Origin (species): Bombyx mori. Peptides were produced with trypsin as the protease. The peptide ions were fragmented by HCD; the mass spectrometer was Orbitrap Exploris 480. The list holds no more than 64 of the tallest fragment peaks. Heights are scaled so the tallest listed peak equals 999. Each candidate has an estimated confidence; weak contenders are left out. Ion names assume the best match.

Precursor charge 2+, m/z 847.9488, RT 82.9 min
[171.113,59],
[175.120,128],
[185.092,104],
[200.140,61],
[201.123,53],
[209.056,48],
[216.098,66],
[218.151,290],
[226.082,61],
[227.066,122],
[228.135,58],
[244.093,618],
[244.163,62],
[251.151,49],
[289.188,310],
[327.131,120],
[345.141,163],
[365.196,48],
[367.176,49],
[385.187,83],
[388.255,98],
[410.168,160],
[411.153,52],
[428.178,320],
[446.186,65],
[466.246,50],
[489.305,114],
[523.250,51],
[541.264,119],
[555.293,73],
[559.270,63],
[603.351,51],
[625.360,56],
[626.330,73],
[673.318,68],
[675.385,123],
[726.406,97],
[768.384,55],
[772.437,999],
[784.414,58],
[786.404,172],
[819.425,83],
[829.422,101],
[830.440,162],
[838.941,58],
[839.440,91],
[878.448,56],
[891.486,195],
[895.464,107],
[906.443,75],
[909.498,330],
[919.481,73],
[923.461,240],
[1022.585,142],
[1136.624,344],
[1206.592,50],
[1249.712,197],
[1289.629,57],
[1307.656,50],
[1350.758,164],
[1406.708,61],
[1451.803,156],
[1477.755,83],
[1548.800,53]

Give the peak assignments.
y2 (218.151), y3 (289.188), y4 (388.255), y5 (489.305), y6 (675.385), y7 (772.437), y8 (909.498), y9 (1022.585), y10 (1136.624), y11 (1249.712), y11^2+ (625.360), y12 (1350.758), y13 (1451.803), y13^2+ (726.406), b2 (244.093), b3 (345.141), b4 (446.186), b5 (559.270), b6 (673.318), b7 (786.404), b8 (923.461), b10 (1206.592), b12 (1406.708), b13 (1477.755), b14 (1548.800), y2-H2O (200.140), y2-NH3 (201.123), y8-H2O (891.486), b2-H2O (226.082), b2-NH3 (227.066), b3-H2O (327.131), b4-H2O (428.178), b5-H2O (541.264), b7-H2O (768.384), b8-NH3 (906.443), b11-H2O (1289.629), a2 (216.098), a8 (895.464), precursor-H2O^2+ (838.941), precursor-NH3^2+ (839.440), int(VA) (171.113), int(LN) (228.135), int(LH) (251.151), int(NLH) (365.196), int(PWT-H2O) (367.176), int(PWT) (385.187), int(PWTVA) (555.293), int(PWTVAA) (626.330)

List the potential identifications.
- DQTTLNLHPWTVAAK (prob. 99%)

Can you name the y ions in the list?
y2, y3, y4, y5, y6, y7, y8, y9, y10, y11, y12 and y13.